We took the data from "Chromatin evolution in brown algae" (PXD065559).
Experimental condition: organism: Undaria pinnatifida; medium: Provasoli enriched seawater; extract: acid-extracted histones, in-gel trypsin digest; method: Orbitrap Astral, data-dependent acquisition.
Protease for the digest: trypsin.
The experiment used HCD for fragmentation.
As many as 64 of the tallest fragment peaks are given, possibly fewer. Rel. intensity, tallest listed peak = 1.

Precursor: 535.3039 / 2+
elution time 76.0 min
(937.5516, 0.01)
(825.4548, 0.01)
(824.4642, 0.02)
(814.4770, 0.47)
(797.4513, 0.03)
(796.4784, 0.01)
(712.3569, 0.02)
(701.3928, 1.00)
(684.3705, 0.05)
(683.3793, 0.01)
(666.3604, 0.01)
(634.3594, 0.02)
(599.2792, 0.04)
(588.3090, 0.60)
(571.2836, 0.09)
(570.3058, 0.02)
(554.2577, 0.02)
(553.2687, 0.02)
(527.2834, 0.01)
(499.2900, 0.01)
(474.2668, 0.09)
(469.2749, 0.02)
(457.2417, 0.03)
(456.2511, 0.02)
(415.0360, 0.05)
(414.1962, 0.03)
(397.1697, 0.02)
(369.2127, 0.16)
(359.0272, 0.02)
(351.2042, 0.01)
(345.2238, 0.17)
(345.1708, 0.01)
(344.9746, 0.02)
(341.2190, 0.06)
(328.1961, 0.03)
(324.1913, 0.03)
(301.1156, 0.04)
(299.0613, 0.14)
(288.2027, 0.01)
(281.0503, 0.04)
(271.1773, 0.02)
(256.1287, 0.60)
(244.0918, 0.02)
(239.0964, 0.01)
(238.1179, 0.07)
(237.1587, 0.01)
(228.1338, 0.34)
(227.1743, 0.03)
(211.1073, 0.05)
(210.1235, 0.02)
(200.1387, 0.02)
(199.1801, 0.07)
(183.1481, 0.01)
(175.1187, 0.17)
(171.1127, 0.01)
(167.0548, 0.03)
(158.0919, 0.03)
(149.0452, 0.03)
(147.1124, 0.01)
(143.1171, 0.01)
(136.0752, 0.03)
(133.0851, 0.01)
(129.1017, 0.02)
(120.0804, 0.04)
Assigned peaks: 701.3928 [y6], 256.1287 [b2], 588.3090 [y5], 814.4770 [y7], 228.1338 [a2], 345.2238 [y3], 175.1187 [y1], 369.2127 [b3], 571.2836 [y5-NH3], 474.2668 [y4], 199.1801 [internal-IL-CO], 238.1179 [b2-H2O], 341.2190 [a3], 684.3705 [y6-NH3], 301.1156 [internal-NEG], 328.1961 [y3-NH3], 227.1743 [internal-IL], 414.1962 [internal-LNEG], 797.4513 [y7-NH3], 158.0919 [y1-NH3], 457.2417 [y4-NH3], 244.0918 [internal-NE], 456.2511 [y4-H2O], 271.1773 [y2-NH3], 683.3793 [y6-H2O], 288.2027 [y2], 171.1127 [internal-GI], 143.1171 [internal-GI-CO], 351.2042 [y6^2+]
Proposed peptides:
  (fo)-NILLNEGIR 0.85
  something unlisted 0.15
Molecular formula: C46H80N14O15; Error: +0.5 ppm; Intensity explained: 83%; Bonds covered: 7 of 8; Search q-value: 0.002; Precursor neutral mass: 1068.593 Da; Order not shown by the fragments: N1-I2